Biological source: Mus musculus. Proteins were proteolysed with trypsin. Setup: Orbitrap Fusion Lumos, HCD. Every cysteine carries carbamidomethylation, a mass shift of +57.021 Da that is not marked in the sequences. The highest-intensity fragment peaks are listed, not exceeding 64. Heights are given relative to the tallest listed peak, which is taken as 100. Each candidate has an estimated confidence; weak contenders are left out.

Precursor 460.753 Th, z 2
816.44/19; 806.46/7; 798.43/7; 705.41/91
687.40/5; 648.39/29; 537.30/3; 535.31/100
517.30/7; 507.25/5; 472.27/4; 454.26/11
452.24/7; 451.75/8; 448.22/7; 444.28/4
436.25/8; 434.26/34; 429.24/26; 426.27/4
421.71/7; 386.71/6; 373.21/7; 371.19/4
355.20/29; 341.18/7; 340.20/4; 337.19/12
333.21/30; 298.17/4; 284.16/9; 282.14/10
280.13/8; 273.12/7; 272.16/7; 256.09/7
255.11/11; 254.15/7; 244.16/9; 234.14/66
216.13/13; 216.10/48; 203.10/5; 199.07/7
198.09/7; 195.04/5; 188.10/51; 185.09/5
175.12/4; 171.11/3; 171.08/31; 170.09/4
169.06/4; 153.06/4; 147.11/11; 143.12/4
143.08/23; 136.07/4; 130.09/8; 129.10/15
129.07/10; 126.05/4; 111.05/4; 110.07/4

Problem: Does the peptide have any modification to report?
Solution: Negative.

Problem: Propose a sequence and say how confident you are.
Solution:
* NTGITTVSK, firm

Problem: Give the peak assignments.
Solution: 129.10 = y1-H2O, 130.09 = y1-NH3, 143.12 = GI-CO internal, 147.11 = y1, 171.11 = GI internal, 185.09 = TT-H2O internal, 188.10 = a2, 198.09 = b2-H2O, 199.07 = b2-NH3, 203.10 = TT internal, 216.10 = b2, 216.13 = y2-H2O, 234.14 = y2, 254.15 = TGI-H2O internal, 255.11 = b3-H2O, 256.09 = b3-NH3, 272.16 = TGI internal, 273.12 = b3, 333.21 = y3, 373.21 = TGIT internal, 434.26 = y4, 451.75 = precursor-H2O^2, 452.24 = precursor-NH3^2, 517.30 = y5-H2O, 535.31 = y5, 648.39 = y6, 687.40 = y7-H2O, 705.41 = y7, 806.46 = y8